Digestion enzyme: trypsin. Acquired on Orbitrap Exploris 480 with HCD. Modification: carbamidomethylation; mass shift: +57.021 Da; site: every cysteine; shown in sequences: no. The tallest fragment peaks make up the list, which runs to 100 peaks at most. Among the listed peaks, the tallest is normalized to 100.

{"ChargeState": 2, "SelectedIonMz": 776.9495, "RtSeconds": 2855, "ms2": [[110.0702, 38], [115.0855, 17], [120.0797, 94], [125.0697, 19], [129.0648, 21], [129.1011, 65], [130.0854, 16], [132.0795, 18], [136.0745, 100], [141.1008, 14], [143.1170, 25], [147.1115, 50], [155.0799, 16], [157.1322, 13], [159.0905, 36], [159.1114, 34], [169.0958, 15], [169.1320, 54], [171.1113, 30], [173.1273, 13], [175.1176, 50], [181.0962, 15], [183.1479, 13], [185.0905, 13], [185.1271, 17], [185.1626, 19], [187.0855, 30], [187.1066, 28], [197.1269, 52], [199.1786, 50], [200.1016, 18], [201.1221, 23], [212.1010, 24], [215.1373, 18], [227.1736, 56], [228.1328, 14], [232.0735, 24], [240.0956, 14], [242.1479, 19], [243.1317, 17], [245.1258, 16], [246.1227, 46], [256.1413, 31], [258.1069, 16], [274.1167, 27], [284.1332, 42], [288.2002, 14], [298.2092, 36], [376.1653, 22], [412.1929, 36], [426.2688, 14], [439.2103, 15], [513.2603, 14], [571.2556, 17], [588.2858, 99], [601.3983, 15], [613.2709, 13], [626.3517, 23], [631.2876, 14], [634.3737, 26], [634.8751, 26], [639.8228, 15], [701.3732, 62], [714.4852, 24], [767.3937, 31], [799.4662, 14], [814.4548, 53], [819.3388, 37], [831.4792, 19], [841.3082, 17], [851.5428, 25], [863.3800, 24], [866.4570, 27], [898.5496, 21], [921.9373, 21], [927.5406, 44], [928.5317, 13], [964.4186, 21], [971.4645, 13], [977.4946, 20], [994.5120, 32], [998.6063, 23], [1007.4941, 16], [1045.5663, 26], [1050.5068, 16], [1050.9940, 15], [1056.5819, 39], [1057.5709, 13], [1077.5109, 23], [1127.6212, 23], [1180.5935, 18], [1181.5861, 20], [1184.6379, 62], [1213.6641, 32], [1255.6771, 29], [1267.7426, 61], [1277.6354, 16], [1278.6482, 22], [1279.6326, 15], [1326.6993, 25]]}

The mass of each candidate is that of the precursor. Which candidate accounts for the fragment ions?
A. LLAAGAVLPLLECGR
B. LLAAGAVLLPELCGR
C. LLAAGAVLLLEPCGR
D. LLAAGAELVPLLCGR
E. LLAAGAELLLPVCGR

Option E. b and y ions matched: 9 for A, 9 for B, 9 for C, 12 for D and 14 for E.

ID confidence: confident, 99%
What each peak is: 175.12 (y1), 588.29 (y5), 701.37 (y6), 814.45 (y7), 927.54 (y8), 1056.58 (y9), 1127.62 (y10), 1184.64 (y11), 1255.68 (y12), 1326.70 (y13), 227.17 (b2), 298.21 (b3), 426.27 (b5), 626.35 (b7), 571.26 (y5-NH3), 199.18 (a2), 200.10 (int. AAG), 240.10 (int. GAE-H2O), 258.11 (int. GAE)
Probably co-isolated: VSPNDHANFGQSTNDSYPTAFHLSLILR, 4+, precursor 776.13. Ions: 187.11 (b2), 288.20 (y2), 601.40 (y5), 714.49 (y6), 851.54 (y7), 998.61 (y8), 1267.74 (y11)